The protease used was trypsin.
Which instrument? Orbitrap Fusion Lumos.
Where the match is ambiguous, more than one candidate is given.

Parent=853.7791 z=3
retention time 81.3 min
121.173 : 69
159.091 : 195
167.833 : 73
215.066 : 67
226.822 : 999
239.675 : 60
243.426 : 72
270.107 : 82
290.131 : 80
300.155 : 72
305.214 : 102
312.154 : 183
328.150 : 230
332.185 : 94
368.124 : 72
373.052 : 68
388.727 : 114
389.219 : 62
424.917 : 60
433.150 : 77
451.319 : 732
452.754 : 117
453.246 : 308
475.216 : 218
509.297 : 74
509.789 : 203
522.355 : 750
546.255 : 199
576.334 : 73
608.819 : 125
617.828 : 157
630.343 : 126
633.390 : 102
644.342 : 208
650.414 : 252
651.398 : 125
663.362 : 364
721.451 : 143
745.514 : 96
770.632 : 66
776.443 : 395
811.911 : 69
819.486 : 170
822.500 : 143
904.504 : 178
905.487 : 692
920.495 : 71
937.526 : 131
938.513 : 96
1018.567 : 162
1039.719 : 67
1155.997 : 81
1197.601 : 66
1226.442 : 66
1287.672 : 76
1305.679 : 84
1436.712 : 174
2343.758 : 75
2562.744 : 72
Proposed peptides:
- (tmtpro)-TEQLQ(deam)LDTAMWDTAQAK(tmtpro) [0.98]
Calculated mass: 2558.3183 Da | Precursor mass error: -1.1 ppm | Backbone bonds with an ion: 12 of 16 | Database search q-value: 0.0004 | Measured neutral mass: 2558.315 Da
Identified fragments: 451.319 is y_1, 522.355 is y_2, 650.414 is y_3, 721.451 is y_4, 822.500 is y_5, 937.526 is y_6, 663.362 is b_3, 776.443 is b_4, 905.487 is b_5, 1018.567 is b_6, 1305.679 is b_9, 1436.712 is b_10, 633.390 is y_3-NH3, 920.495 is y_6-NH3, 1287.672 is b_9-H2O, 433.150 is internal MWD, 159.091 is immonium W, 305.214 is tag ion